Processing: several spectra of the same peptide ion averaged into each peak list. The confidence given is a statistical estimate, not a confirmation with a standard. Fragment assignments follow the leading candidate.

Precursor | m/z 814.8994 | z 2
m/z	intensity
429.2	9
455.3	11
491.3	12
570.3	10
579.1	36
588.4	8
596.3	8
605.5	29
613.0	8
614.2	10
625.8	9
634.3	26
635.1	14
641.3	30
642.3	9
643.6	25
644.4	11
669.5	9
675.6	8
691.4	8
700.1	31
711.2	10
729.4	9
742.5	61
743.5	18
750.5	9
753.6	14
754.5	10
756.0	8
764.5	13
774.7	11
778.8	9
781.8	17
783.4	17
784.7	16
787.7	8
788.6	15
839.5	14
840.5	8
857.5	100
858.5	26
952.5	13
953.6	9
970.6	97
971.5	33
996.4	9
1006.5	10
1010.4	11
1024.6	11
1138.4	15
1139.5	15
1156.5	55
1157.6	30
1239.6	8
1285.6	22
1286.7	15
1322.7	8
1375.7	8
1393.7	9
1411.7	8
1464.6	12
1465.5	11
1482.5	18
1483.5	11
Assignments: 491.3 (y5), 605.5 (y6), 742.5 (y7), 857.5 (y8), 429.2 (y8^2), 970.6 (y9), 1156.5 (y10), 579.1 (y10^2), 1285.6 (y11), 643.6 (y11^2), 700.1 (y12^2), 750.5 (y13^2), 1024.6 (b8), 1138.4 (b9), 1239.6 (b10), 1411.7 (b12), 588.4 (y6-NH3), 839.5 (y8-H2O), 952.5 (y9-H2O), 455.3 (b4-H2O), 641.3 (b5-H2O), 1006.5 (b8-H2O), 1322.7 (b11-H2O), 1393.7 (b12-H2O), 1464.6 (b13-H2O), 642.3 (b5-H2O iso1), 743.5 (y7 iso1), 840.5 (y8-H2O iso1), 858.5 (y8 iso1), 953.6 (y9-H2O iso1), 971.5 (y9 iso1), 1157.6 (y10 iso1), 1286.7 (y11 iso1), 1465.5 (b13-H2O iso1)
Peptide call: ETIEWLDHNTTAAK (99%)
Calculated mass: 1627.7842 Da
Intensity explained: 70%
Stretches of unproven order: T11-A12, A13-K14

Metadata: Material from Schizosaccharomyces pombe was analysed. The experiment used CID for fragmentation. Fragments were measured at unit resolution, so match them within 0.5 m/z.